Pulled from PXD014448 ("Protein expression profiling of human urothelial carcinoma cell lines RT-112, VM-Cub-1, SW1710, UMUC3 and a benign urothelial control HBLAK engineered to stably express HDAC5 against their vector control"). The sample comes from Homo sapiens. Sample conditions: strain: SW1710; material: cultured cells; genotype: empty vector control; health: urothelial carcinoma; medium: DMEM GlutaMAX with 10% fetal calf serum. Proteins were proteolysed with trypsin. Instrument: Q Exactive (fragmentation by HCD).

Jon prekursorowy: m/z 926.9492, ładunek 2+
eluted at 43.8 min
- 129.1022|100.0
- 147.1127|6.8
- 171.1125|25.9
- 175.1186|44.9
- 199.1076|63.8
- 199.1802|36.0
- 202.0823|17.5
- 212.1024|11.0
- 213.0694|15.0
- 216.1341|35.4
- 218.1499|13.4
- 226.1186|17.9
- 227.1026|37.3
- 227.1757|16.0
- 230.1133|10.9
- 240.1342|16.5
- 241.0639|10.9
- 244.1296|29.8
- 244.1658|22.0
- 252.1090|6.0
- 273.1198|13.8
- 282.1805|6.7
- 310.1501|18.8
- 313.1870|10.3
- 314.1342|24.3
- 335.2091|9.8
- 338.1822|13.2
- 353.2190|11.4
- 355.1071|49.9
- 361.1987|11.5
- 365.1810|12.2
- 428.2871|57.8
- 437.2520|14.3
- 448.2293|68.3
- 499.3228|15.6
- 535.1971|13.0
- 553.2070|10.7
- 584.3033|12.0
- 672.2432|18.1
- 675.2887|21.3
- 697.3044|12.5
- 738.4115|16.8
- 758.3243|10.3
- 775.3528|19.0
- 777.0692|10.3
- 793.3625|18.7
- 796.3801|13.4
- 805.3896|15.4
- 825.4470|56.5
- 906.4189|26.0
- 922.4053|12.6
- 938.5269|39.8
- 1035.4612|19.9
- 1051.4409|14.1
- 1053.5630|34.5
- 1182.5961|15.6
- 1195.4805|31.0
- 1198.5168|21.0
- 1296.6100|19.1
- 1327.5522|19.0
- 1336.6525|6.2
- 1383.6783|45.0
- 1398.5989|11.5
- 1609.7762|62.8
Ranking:
* (cam)-VSPESNEDISTTVVYR | medium, 70%
* something else | very low, 30%
Ion assignments: y1+ +R (175.1186), y2+ +Y (338.1822), y3+ +V (437.2520), y6+ +TTV (738.4115), y7+ +S (825.4470), y8+ +I (938.5269), y9+ +D (1053.5630), y10+ +E (1182.5961), y12+ +SN (1383.6783), y14+ +PE (1609.7762), y14++ (805.3896), b2+ +(cam)-VS (244.1296), y14-H2O++ (796.3801), b2-H2O+ (226.1186), b11-H2O+ (1198.5168), a1+ (129.1022), a2+ (216.1341), a3+ (313.1870), internal SPE (314.1342), internal PESNED (672.2432)